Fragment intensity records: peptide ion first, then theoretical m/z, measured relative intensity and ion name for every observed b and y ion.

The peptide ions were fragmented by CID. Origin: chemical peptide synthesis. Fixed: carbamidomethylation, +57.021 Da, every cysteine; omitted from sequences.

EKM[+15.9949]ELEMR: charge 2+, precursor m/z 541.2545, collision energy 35
• 824.364 : 100 y6
• 476.733 : 54 y7++
• 534.223 : 50 b4
• 677.329 : 40 y5
• 435.202 : 36 y3
• 306.159 : 33 y2
• 175.119 : 27 y1
• 776.349 : 25 b6
• 548.286 : 21 y4
• 907.390 : 20 b7
• 405.180 : 15 b3
• 258.145 : 13 b2
• 952.459 : 13 y7
• 454.199 : 11 b7++
• 339.168 : 8 y5++
• 324.157 : 7 b5++
• 647.307 : 7 b5
• 388.678 : 4 b6++

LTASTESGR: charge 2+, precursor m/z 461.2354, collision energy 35
• 707.332 : 100 y7
• 636.295 : 36 y6
• 215.139 : 26 b2
• 448.215 : 17 y4
• 549.263 : 14 y5
• 404.693 : 10 y8++
• 319.172 : 10 y3
• 808.380 : 8 y8
• 373.208 : 8 b4
• 474.256 : 4 b5
• 175.119 : 3 y1
• 603.298 : 3 b6
• 232.140 : 3 y2
• 690.330 : 3 b7
• 354.170 : 2 y7++
• 286.176 : 2 b3
• 275.135 : 1 y5++
• 747.352 : 1 b8
• 224.611 : 1 y4++

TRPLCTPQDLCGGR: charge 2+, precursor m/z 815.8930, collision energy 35
• 562.277 : 100 y5
• 1069.510 : 95 b9
• 1373.630 : 32 y12
• 902.415 : 19 y8
• 687.319 : 12 y12++
• 1003.463 : 9 y9
• 1163.493 : 7 y10
• 729.371 : 6 b6
• 258.156 : 6 b2
• 1182.594 : 5 b10
• 1456.667 : 5 b13
• 677.304 : 5 y6
• 765.369 : 4 y13++
• 628.324 : 4 b5
• 954.483 : 3 b8
• 449.193 : 3 y4
• 468.293 : 3 b4
• 1342.624 : 2 b11
• 289.162 : 2 y3
• 700.326 : 2 b12++
• 671.816 : 2 b11++
• 502.235 : 2 y9++
• 1276.577 : 2 y11
• 582.250 : 1 y10++
• 535.258 : 1 b9++
• 1399.646 : 1 b12
• 355.209 : 1 b3
• 451.711 : 1 y8++
• 477.745 : 1 b8++
• 403.185 : 1 y7++
• 805.362 : 1 y7
• 826.424 : 1 b7
• 232.140 : 1 y2

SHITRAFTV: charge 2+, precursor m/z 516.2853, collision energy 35
• 457.746 : 100 b8++
• 807.472 : 93 y7
• 225.098 : 67 b2
• 694.388 : 59 y6
• 338.182 : 32 b3
• 407.222 : 31 b7++
• 813.437 : 25 b7
• 472.769 : 21 y8++
• 219.134 : 11 y2
• 666.368 : 9 b6
• 593.341 : 8 y5
• 595.331 : 7 b5
• 333.688 : 6 b6++
• 439.230 : 4 b4
• 914.484 : 4 b8
• 366.202 : 2 y3
• 298.169 : 1 b5++
• 220.119 : 1 b4++
• 437.239 : 1 y4
• 404.240 : 1 y7++
• 347.698 : 1 y6++
• 944.531 : 1 y8
• 297.174 : 1 y5++

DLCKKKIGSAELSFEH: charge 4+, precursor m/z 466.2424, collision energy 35
• 615.829 : 100 b11++
• 448.583 : 96 b12+++
• 519.220 : 60 y4
• 410.889 : 55 b11+++
• 672.371 : 33 b12++
• 432.188 : 26 y3
• 632.304 : 15 y5
• 260.114 : 14 y4++
• 477.594 : 14 b13+++
• 316.656 : 12 y5++
• 551.308 : 12 b10++
• 443.763 : 9 b7++
• 156.077 : 7 y1
• 673.359 : 6 y12++
• 229.118 : 4 b2
• 569.631 : 4 b15+++
• 285.119 : 4 y2
• 387.221 : 4 b6++
• 460.211 : 3 y8++
• 367.874 : 3 b10+++
• 545.264 : 3 y10++
• 545.284 : 3 y14+++
• 406.544 : 2 y11+++
• 389.149 : 2 b3
• 381.177 : 2 y6++
• 715.887 : 2 b13++
• 515.789 : 2 b9++
• 517.244 : 1 b4
• 645.339 : 1 b5
• 491.940 : 1 y13+++
• 472.273 : 1 b8++
• 609.312 : 1 y11++
• 488.722 : 1 y9++
• 789.421 : 1 b14++
• 761.346 : 1 y6
• 344.195 : 1 b9+++
• 315.185 : 1 b8+++
• 832.384 : 1 y7
• 296.177 : 1 b7+++
• 773.434 : 1 b6
• 886.518 : 1 b7
• 323.173 : 1 b5++
• 215.784 : 1 b5+++
• 259.126 : 1 b4++
• 817.422 : 1 y14++
• 737.407 : 1 y13++
• 143.063 : 1 y2++

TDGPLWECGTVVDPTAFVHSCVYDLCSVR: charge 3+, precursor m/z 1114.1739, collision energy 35
• 1336.101 : 100 y23++
• 955.948 : 95 y16++
• 1041.983 : 62 b19++
• 1062.996 : 37 y18++
• 1191.564 : 35 y21++
• 1429.141 : 26 y24++
• 1430.626 : 24 b13
• 912.424 : 21 y7
• 1258.555 : 16 y10
• 634.334 : 14 y5
• 1395.614 : 13 y11
• 959.393 : 13 b8
• 1216.530 : 13 b11
• 799.362 : 12 b7
• 1354.094 : 11 b24++
• 1910.889 : 10 y16
• 1171.523 : 10 y9
• 821.379 : 9 y13++
• 670.320 : 9 b6
• 1215.049 : 8 b22++
• 698.311 : 8 y11++
• 1011.493 : 8 y8
• 1016.414 : 8 b9
• 1163.054 : 8 y20++
• 1315.599 : 8 b12
• 856.898 : 7 y14++
• 1494.683 : 7 y12
• 749.361 : 6 y6
• 747.845 : 6 y12++
• 456.716 : 5 y7++
• 1485.683 : 5 y25++
• 521.250 : 4 y4
• 484.240 : 4 b5
• 1527.678 : 4 b14
• 1562.720 : 4 y27++
• 1490.651 : 4 b26++
• 907.422 : 3 y15++
• 1583.701 : 3 b28++
• 1410.636 : 3 b25++
• 1628.726 : 3 b15
• 1641.751 : 3 y13
• 629.781 : 3 y10++
• 506.250 : 2 y8++
• 1699.763 : 2 b16
• 1165.514 : 2 b21++
• 586.265 : 2 y9++
• 1117.462 : 2 b10
• 1712.788 : 2 y14
• 375.184 : 1 y6++
• 1945.900 : 1 b18
• 1534.167 : 1 b27++
• 1534.209 : 1 y26++
• 1296.580 : 1 b23++
• 361.219 : 1 y3
• 1620.233 : 1 y28++
• 1813.836 : 1 y15
• 1846.832 : 1 b17

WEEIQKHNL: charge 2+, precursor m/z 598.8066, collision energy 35
• 533.259 : 100 b8++
• 881.484 : 66 y7
• 441.246 : 40 y7++
• 316.129 : 37 b2
• 752.441 : 34 y6
• 511.299 : 34 y4
• 445.172 : 31 b3
• 383.204 : 30 y3
• 639.357 : 24 y5
• 505.767 : 19 y8++
• 476.238 : 17 b7++
• 558.256 : 16 b4
• 246.145 : 13 y2
• 951.468 : 9 b7
• 1010.527 : 9 y8
• 686.314 : 5 b5
• 814.409 : 3 b6
• 1065.511 : 2 b8
• 320.182 : 1 y5++

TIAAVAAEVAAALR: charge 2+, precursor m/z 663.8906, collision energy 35
• 430.277 : 100 y4
• 871.500 : 66 y9
• 897.504 : 57 b10
• 800.462 : 47 y8
• 359.240 : 43 y3
• 501.314 : 39 y5
• 968.541 : 33 b11
• 729.425 : 33 y7
• 600.383 : 27 y6
• 1039.578 : 22 b12
• 826.467 : 21 b9
• 970.568 : 21 y10
• 1152.662 : 21 b13
• 1112.642 : 20 y12
• 288.203 : 19 y2
• 527.319 : 13 b6
• 456.282 : 12 b5
• 727.398 : 12 b8
• 598.356 : 11 b7
• 1041.605 : 9 y11
• 357.213 : 7 b4
• 286.176 : 5 b3
• 556.825 : 4 y12++
• 215.139 : 4 b2
• 485.788 : 1 y10++
• 521.306 : 1 y11++
• 613.367 : 1 y13++
• 365.216 : 1 y7++
• 1225.726 : 1 y13

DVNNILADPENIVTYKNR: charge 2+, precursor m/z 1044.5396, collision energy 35
• 1233.659 : 100 y10
• 1348.686 : 16 y11
• 1532.807 : 15 y13
• 556.273 : 15 b5
• 1419.723 : 14 y12
• 855.421 : 11 b8
• 681.368 : 10 y5
• 987.026 : 8 y17++
• 780.436 : 7 y6
• 937.492 : 5 y16++
• 1007.563 : 5 y8
• 669.357 : 5 b6
• 443.188 : 4 b4
• 740.394 : 4 b7
• 580.320 : 4 y4
• 617.333 : 4 y10++
• 417.257 : 3 y3
• 880.471 : 3 y15++
• 893.520 : 2 y7
• 1308.643 : 2 b12
• 1407.711 : 2 b13
• 823.449 : 1 y14++
• 766.907 : 1 y13++
• 1645.891 : 1 y14
• 1913.960 : 1 b17
• 1081.516 : 1 b10
• 1136.606 : 1 y9
• 1671.822 : 1 b15
• 952.473 : 1 b9
• 710.365 : 1 y12++
• 329.146 : 1 b3
• 1508.759 : 1 b14
• 900.462 : 1 b16++
• 1195.559 : 1 b11
• 1799.917 : 1 b16
• 1759.934 : 1 y15
• 957.484 : 1 b17++

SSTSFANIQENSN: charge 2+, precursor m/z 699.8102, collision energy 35
• 591.237 : 100 y5
• 808.384 : 62 b8
• 818.364 : 48 y7
• 889.401 : 31 y8
• 581.257 : 26 b6
• 936.442 : 24 b9
• 463.178 : 21 y4
• 1065.485 : 12 b10
• 510.219 : 11 b5
• 1266.560 : 10 b12
• 1036.469 : 9 y9
• 1179.528 : 8 b11
• 1123.501 : 7 y10
• 334.136 : 5 y3
• 363.151 : 2 b4
• 220.093 : 2 y2
• 276.119 : 1 b3
• 704.321 : 1 y6
• 695.299 : 1 b7

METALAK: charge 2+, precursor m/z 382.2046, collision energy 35
• 503.319 : 100 y5
• 632.361 : 79 y6
• 261.090 : 47 b2
• 147.113 : 35 y1
• 617.296 : 25 b6
• 402.271 : 18 y4
• 331.234 : 18 y3
• 362.138 : 18 b3
• 316.684 : 12 y6++
• 546.259 : 11 b5
• 433.175 : 11 b4
• 218.150 : 9 y2
• 252.163 : 4 y5++

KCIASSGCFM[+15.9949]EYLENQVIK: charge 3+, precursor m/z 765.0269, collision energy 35
• 730.409 : 100 y6
• 843.493 : 54 y7
• 725.794 : 48 b12++
• 601.367 : 42 y5
• 846.857 : 37 b14++
• 1006.557 : 34 y8
• 644.262 : 28 b11++
• 967.908 : 21 b16++
• 715.355 : 20 y11++
• 867.397 : 19 y14++
• 782.336 : 19 b13++
• 903.878 : 19 b15++
• 473.254 : 18 b4
• 641.821 : 15 y10++
• 487.324 : 14 y4
• 704.340 : 14 b7
• 864.370 : 13 b8
• 647.318 : 13 b6
• 560.286 : 13 b5
• 946.432 : 12 y16++
• 1011.439 : 11 b9
• 506.223 : 10 b9++
• 1135.599 : 10 y9
• 359.265 : 10 y3
• 568.303 : 9 y9++
• 260.197 : 8 y2
• 579.741 : 7 b10++
• 422.250 : 7 y7++
• 795.371 : 7 y12++
• 402.217 : 5 b3
• 1158.474 : 5 b10
• 432.689 : 4 b8++
• 244.166 : 3 y4++
• 324.163 : 3 b6++
• 1287.517 : 3 b11
• 1282.635 : 3 y10
• 301.187 : 2 y5++
• 1450.580 : 2 b12
• 289.133 : 1 b2
• 1429.703 : 1 y11
• 1563.664 : 1 b13
• 237.131 : 1 b4++
• 280.647 : 1 b5++

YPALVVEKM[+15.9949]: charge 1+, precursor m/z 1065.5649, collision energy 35
• 900.519 : 100 b8
• 772.424 : 32 b7
• 643.381 : 28 b6
• 805.449 : 19 y7
• 621.328 : 17 y5
• 445.245 : 8 b4
• 423.191 : 6 y3
• 544.313 : 2 b5
• 332.160 : 1 b3
• 902.502 : 1 y8

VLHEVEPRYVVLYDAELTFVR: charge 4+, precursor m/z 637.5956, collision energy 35
• 856.954 : 100 b14++
• 522.303 : 96 y4
• 717.909 : 86 b12++
• 421.256 : 67 y3
• 892.473 : 50 b15++
• 595.317 : 36 b15+++
• 799.440 : 34 b13++
• 661.367 : 33 b11++
• 571.638 : 24 b14+++
• 709.709 : 23 b18+++
• 764.430 : 21 y6
• 274.187 : 13 y2
• 779.074 : 11 y19+++
• 707.372 : 11 b6
• 611.833 : 10 b10++
• 533.296 : 9 b13+++
• 318.197 : 7 y5++
• 557.282 : 7 y9++
• 758.732 : 7 b19+++
• 835.467 : 6 y7
• 479.261 : 5 b4
• 562.298 : 5 b9++
• 350.219 : 5 b3
• 418.237 : 5 y7++
• 614.337 : 4 y15+++
• 613.824 : 3 y10++
• 382.719 : 3 y6++
• 950.494 : 3 y8
• 581.986 : 2 y14+++
• 816.769 : 2 y20+++
• 261.655 : 2 y4++
• 480.767 : 2 b8++
• 578.330 : 2 b5
• 1137.594 : 2 b19++
• 733.388 : 2 y18+++
• 475.751 : 2 y8++
• 804.425 : 2 b7
• 690.374 : 1 y17+++
• 213.160 : 1 b2
• 663.359 : 1 y11++
• 211.132 : 1 y3++
• 375.201 : 1 b9+++
• 1064.060 : 1 b18++
• 657.351 : 1 y16+++
• 960.526 : 1 b8
• 872.475 : 1 y14++
• 985.523 : 1 y16++
• 1113.557 : 1 y9
• 441.247 : 1 b11+++
• 408.224 : 1 b10+++
• 240.134 : 1 b4++
• 402.716 : 1 b7++
• 354.190 : 1 b6++
• 1222.658 : 1 b10
• 1434.810 : 1 b12
• 1099.578 : 1 y18++
• 1224.650 : 1 y20++
• 1783.938 : 1 b15
• 635.388 : 1 y5
• 1321.726 : 1 b11
• 1123.589 : 1 b9
• 320.847 : 1 b8+++
• 1226.642 : 1 y10